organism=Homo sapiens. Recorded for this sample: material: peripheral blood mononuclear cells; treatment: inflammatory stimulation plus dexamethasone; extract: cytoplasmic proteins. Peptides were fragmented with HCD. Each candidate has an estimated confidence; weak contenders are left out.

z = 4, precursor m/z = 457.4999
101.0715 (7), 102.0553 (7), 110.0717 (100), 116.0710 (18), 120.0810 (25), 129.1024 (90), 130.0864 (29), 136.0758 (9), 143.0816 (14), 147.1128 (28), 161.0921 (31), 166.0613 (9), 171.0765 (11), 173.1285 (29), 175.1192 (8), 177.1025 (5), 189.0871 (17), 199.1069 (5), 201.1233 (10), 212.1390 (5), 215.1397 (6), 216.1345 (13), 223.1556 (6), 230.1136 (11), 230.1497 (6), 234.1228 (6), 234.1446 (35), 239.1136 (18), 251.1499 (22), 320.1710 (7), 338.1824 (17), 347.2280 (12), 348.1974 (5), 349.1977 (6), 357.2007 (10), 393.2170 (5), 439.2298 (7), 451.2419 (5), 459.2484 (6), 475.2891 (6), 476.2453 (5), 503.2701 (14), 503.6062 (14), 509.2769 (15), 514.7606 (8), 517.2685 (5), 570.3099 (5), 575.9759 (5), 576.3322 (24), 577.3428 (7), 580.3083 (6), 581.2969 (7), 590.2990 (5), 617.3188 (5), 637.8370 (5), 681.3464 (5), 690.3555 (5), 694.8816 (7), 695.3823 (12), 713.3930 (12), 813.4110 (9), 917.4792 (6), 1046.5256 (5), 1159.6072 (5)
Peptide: TSLHTKLEGFHTQISK [high, 99%]
Mass error: +1.0 ppm
Protein's organism: Homo sapiens
Precursor neutral mass: 1825.970 Da
Peak labels:
H immonium	110.0717
y1-H2O	129.1024
y2	234.1446
a2	161.0921
y1-NH3	130.0864
int(SL-CO)	173.1285
y1	147.1128
F immonium	120.0810
y5	576.3322
int(LH)	251.1499
int(HT)	239.1136
b2	189.0871
int(SLH)	338.1824
y13(3+)	509.2769
y2-H2O	216.1345
y3	347.2280
y6-H2O	695.3823
y6	713.3930
int(TQ)	230.1136
b2-H2O	171.0765
int(SL)	201.1233
y6(2+)	357.2007
y9-H2O(2+)	514.7606
Q immonium	101.0715
y12(2+)	694.8816
E immonium	102.0553
b4	439.2298
int(SLH-H2O)	320.1710
y8	917.4792
int(TK)	230.1497
y8(2+)	459.2484
int(LH-CO)	223.1556
y4	475.2891
y10(2+)	580.3083
y6-H2O(2+)	348.1974
y15(3+)	575.9759
b11-H2O(2+)	617.3188
y10	1159.6072
y9	1046.5256
int(TK-H2O)	212.1390